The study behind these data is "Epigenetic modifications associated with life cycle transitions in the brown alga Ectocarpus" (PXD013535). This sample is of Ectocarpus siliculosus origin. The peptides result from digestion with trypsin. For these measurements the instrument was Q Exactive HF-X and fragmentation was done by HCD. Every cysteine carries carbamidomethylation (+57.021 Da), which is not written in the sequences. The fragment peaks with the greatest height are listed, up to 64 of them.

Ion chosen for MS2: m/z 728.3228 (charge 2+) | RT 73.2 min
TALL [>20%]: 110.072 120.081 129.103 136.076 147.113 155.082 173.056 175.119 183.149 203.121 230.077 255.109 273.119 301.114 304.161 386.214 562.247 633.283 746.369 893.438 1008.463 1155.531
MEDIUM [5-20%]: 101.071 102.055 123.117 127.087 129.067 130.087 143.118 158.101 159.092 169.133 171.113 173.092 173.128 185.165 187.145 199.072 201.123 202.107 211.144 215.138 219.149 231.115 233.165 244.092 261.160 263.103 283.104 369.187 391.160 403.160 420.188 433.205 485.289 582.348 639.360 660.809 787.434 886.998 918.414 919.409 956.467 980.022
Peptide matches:
* GDGAFDFLAEEER	0.99
Mods: none | Calculated monoisotopic mass: 1454.6314 Da | Error: -0.2 ppm | Bonds covered: 11 of 12 | Taxon: Ectocarpus siliculosus | Observed mass: 1454.631 Da | Order not shown by the fragments: G1-D2
Peak annotations: 101.071 is int GA-CO | 102.055 is imm. E | 120.081 is imm. F | 129.067 is int GA | 173.056 is b2 | 175.119 is y1 | 230.077 is b3 | 233.165 is int FL-CO | 244.092 is int DGA | 261.160 is int FL | 263.103 is int FD | 273.119 is a4 | 283.104 is b4-H2O | 301.114 is b4 | 304.161 is y2 | 391.160 is int DGAF | 433.205 is y3 | 562.247 is y4 | 633.283 is y5 | 746.369 is y6 | 893.438 is y7 | 1008.463 is y8 | 1155.531 is y9